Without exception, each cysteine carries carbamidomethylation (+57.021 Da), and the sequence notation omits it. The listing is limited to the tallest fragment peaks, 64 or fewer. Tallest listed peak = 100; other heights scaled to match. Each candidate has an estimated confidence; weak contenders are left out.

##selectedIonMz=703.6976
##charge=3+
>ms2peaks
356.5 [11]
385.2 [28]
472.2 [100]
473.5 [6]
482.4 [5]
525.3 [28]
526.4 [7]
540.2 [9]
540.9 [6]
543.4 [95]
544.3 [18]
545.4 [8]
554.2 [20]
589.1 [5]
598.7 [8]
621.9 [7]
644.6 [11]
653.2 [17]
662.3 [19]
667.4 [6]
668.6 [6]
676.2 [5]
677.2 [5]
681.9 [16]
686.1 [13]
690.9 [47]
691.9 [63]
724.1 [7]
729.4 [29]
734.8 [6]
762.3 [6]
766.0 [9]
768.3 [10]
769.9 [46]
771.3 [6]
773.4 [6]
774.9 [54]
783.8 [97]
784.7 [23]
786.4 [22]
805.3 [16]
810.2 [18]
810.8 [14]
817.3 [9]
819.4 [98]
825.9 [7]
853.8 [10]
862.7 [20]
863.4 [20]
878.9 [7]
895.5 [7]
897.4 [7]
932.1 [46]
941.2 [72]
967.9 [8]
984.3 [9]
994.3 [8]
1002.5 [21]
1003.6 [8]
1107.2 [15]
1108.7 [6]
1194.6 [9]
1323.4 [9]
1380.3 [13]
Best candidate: VETEWLHVLSEGWASPLR
Confidence in the match: 99%
Molecular formula: C97H145N25O28 | Precursor mass error: +0.9 ppm | Explained intensity: 69% | Cleavages seen: 11 of 17 | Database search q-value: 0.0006 | Protein: sulfate adenylyltransferase (LOC_Os03g53230, Q84MN8)
Peak annotations: y3 = 385.2, y4 = 472.2, y5-H2O = 525.3, y5-H2O 13C = 526.4, y5 = 543.4, y5 13C = 544.3, b9++ = 554.2, b11-H2O++ = 653.2, b11++ = 662.3, y12-H2O++ = 667.4, b12-H2O++ = 681.9, b12++ = 690.9, y6 = 729.4, y7-H2O = 768.3, b13-H2O++ = 774.9, b13++ = 783.8, y7 = 786.4, b14++ = 819.4, y14++ = 825.9, b15-H2O++ = 853.8, b15++ = 863.4, b7 = 895.5, y8-H2O = 897.4, y16-H2O++ = 932.1, y16++ = 941.2, b17++ = 967.9, y9 = 1002.5, y9 13C = 1003.6, b10 = 1194.6

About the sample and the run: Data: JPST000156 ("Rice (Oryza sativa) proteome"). Organism: Oryza sativa. The sample: material: undifferentiated cultured cells; extract: tryptic digest. The digestion used trypsin. Instrument for these spectra: LTQ Orbitrap. Fragment m/z values are accurate only to about 0.5.